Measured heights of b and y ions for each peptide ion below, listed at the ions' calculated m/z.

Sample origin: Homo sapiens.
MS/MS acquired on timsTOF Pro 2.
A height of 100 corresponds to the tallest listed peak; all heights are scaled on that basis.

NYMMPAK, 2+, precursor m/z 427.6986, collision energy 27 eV
218.150 / 19 = y2; 278.114 / 9 = b2; 315.203 / 100 = y3; 409.154 / 24 = b3; 446.243 / 52 = y4
577.284 / 58 = y5; 740.347 / 15 = y6

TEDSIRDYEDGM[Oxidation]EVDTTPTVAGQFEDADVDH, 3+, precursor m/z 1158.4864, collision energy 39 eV
370.172 / 50 = y3; 485.199 / 37 = y4; 546.241 / 10 = b5; 556.236 / 32 = y5; 651.784 / 54 = y12 2+
671.263 / 26 = y6; 750.834 / 100 = y14 2+; 779.304 / 53 = b13 2+; 800.306 / 45 = y7; 801.358 / 12 = y15 2+
828.838 / 70 = b14 2+; 851.881 / 46 = y16 2+; 886.352 / 21 = b15 2+; 909.395 / 23 = y17 2+; 936.876 / 46 = b16 2+
947.374 / 24 = y8; 958.929 / 24 = y18 2+; 980.432 / 37 = b8; 987.399 / 47 = b17 2+; 1075.433 / 20 = y9
1109.475 / 36 = b9; 1132.454 / 41 = y10; 1135.984 / 45 = b20 2+; 1171.502 / 62 = b21 2+; 1182.992 / 43 = y22 2+
1203.491 / 37 = y11; 1247.514 / 66 = y23 2+; 1264.042 / 33 = b23 2+; 1302.560 / 61 = y12; 1337.577 / 51 = b24 2+
1500.660 / 40 = y14

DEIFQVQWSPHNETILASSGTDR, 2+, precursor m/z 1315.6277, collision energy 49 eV
358.161 / 19 = b3; 448.215 / 38 = y4; 505.229 / 40 = b4; 535.247 / 66 = y5; 622.279 / 100 = y6
633.288 / 31 = b5; 693.316 / 37 = y7; 732.356 / 49 = b6; 806.400 / 37 = y8; 860.415 / 57 = b7
919.484 / 32 = y9; 1046.494 / 43 = b8; 1133.526 / 29 = b9; 1367.638 / 37 = b11; 1610.723 / 31 = b13

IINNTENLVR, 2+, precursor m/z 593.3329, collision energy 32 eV
227.175 / 7 = b2; 274.187 / 2 = y2; 341.218 / 7 = b3; 387.271 / 5 = y3; 455.261 / 2 = b4
501.314 / 11 = y4; 556.309 / 2 = b5; 630.357 / 19 = y5; 685.352 / 1 = b6; 731.405 / 28 = y6
799.394 / 2 = b7; 845.448 / 32 = y7; 912.479 / 1 = b8; 959.490 / 100 = y8; 1011.547 / 1 = b9
1072.575 / 10 = y9